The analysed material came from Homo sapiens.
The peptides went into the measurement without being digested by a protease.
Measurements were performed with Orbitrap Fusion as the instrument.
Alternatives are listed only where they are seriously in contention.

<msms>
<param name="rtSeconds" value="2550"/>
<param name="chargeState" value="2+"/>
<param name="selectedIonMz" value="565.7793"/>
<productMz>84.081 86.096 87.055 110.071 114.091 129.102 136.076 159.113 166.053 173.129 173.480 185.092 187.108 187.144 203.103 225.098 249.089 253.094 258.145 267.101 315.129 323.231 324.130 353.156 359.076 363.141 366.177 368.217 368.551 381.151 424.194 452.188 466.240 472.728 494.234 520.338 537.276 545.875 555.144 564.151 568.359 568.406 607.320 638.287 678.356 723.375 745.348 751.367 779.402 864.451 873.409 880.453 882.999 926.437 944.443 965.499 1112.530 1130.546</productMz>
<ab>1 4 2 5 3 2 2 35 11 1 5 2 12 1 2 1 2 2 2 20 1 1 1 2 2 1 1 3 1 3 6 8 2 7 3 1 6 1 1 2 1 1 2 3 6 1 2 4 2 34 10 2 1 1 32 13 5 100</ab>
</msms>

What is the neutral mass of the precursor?
1129.544 Da. Working: subtract the proton mass 1.00728 from the m/z, then multiply by 2.

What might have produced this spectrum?
SVAGADHIITM[Oxidation]
Chance of being right: 99%
Other candidates: none found

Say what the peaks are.
86.096: imm(L/I); 110.071: imm(H); 159.113: a2; 166.053: y1; 187.108: b2; 203.103: y2-CH4SO; 225.098: int(DH-CO); 249.089: y2-H2O; 253.094: int(DH); 258.145: b3; 267.101: y2; 315.129: int(AGAD); 324.130: int(ADH); 366.177: int(DHI); 381.151: int(GADH); 472.728: y9++; 638.287: b7; 723.375: a8; 745.348: y6; 751.367: b8; 864.451: b9; 873.409: y8; 880.453: y9-CH4SO; 926.437: y9-H2O; 944.443: y9; 965.499: b10; 1130.546: precursor

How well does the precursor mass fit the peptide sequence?
The theoretical m/z is 565.7792, which gives an error of +0.3 ppm.

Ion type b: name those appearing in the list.
b2, b3, b7, b8, b9 and b10.

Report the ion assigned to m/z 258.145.
That's b3 at m/z 258.145, in other words the first 3 residues (SVA), charge 1+.